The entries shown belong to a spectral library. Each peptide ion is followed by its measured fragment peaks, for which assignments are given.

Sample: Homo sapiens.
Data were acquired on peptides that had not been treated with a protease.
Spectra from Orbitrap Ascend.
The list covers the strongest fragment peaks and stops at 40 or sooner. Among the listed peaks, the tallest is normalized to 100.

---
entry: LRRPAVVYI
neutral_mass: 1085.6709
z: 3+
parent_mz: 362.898
mz: [764.529,792.521,927.594,665.456,136.076,693.457,664.378,636.384,955.585,129.102,731.421,132.102,759.417,828.472,120.081,594.386,660.349,676.427,799.445,346.738,775.494,396.272,468.258,827.438,369.188,247.145,757.400,856.469,110.071,566.389,643.338,292.165,742.399,119.049,577.357,582.337,235.144,565.311,642.336,648.383]
int: [100,70,67,61,57,44,34,32,29,27,25,18,15,14,13,12,12,10,10,7,7,7,7,7,6,6,6,6,5,5,5,5,5,5,5,4,4,4,4,4]
assignment: ["a(7)","b(7)","a(8)","a(6)","Imm-Y","b(6)",null,null,"b(8)",null,null,"y(1)",null,null,null,"b(5)",null,"b(6)-NH3",null,null,"b(7)-NH3",null,null,null,null,null,null,null,null,"a(5)",null,null,null,null,"b(5)-NH3",null,null,null,null,null]
Confidence in the match: almost certain, 99%